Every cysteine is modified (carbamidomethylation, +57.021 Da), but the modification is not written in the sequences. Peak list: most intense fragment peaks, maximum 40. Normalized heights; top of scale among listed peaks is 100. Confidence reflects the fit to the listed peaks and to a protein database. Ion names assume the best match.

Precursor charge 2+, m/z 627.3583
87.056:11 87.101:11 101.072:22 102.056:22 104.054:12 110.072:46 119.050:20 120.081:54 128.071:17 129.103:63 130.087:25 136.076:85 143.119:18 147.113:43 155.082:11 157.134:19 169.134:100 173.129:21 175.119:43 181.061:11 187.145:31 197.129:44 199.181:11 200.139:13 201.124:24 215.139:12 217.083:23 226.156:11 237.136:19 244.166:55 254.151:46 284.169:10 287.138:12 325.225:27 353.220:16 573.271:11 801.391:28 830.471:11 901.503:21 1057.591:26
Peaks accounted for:
* 129.103 = y1-H2O
* 130.087 = y1-NH3
* 147.113 = y1
* 169.134 = a2
* 197.129 = b2
* 226.156 = a3
* 244.166 = y2
* 254.151 = b3
* 325.225 = a4
* 353.220 = b4
* 830.471 = y8
* 901.503 = y9
* 1057.591 = y11
Best match: PVGVAASLSDIPK
Match confidence: very strong, 99%
Calculated mass: 1252.7027 Da
Mass error: -0.5 ppm
Matched intensity: 44%
Cleavages seen: 6 of 12
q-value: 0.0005
Protein match: Genetic suppressor element 1 (GSE1, Q14687)
Position in protein: 933-945
Order taken from the database: P1-V2, A6-I11

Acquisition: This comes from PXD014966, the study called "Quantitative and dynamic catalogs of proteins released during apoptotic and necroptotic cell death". Species of origin: Homo sapiens. Conditions of this sample: time: 1 h; method: label-free. Proteins were subjected to digestion with trypsin. Fragmentation type: HCD.